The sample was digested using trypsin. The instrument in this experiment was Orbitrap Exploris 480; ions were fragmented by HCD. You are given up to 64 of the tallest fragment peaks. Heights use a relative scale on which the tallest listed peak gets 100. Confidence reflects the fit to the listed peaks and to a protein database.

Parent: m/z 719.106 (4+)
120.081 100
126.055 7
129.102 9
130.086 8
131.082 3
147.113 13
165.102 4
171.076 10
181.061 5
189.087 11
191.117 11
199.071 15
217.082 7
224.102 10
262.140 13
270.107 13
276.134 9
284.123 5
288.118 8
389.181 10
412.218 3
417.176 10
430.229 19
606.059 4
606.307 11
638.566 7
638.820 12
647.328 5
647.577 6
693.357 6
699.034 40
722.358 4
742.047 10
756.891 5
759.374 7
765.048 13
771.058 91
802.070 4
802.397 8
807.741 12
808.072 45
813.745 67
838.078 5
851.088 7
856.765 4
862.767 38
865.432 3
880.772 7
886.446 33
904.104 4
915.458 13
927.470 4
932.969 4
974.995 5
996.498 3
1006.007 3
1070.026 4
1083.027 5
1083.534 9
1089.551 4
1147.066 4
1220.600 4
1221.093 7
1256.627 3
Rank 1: ESAFQSEPRISESLVRH[Carbamidomethyl]ASTSSPADK (moderate)
Annotation:
120.081 100 immonium F
126.055 7 n/a
129.102 9 y1-H2O
130.086 8 y1-NH3
131.082 3 n/a
147.113 13 y1
165.102 4 n/a
171.076 10 n/a
181.061 5 n/a
189.087 11 a2
191.117 11 n/a
199.071 15 b2-H2O
217.082 7 b2
224.102 10 n/a
262.140 13 y2
270.107 13 b3-H2O
276.134 9 int(FQ)
284.123 5 int(PAD)
288.118 8 b3
389.181 10 n/a
412.218 3 y4-H2O
417.176 10 b4-H2O
430.229 19 y4
606.059 4 n/a
606.307 11 b16+++
638.566 7 n/a
638.820 12 n/a
647.328 5 y23++++
647.577 6 y23++++ 13C
693.357 6 n/a
699.034 40 y19+++
722.358 4 n/a
742.047 10 y20+++
756.891 5 y14++
759.374 7 n/a
765.048 13 n/a
771.058 91 y21+++
802.070 4 n/a
802.397 8 n/a
807.741 12 n/a
808.072 45 n/a
813.745 67 y22+++
838.078 5 n/a
851.088 7 n/a
856.765 4 n/a
862.767 38 y23+++
865.432 3 n/a
880.772 7 n/a
886.446 33 y24+++
904.104 4 n/a
915.458 13 y25+++
927.470 4 n/a
932.969 4 n/a
974.995 5 n/a
996.498 3 n/a
1006.007 3 b17++
1070.026 4 n/a
1083.027 5 n/a
1083.534 9 n/a
1089.551 4 n/a
1147.066 4 n/a
1220.600 4 n/a
1221.093 7 n/a
1256.627 3 n/a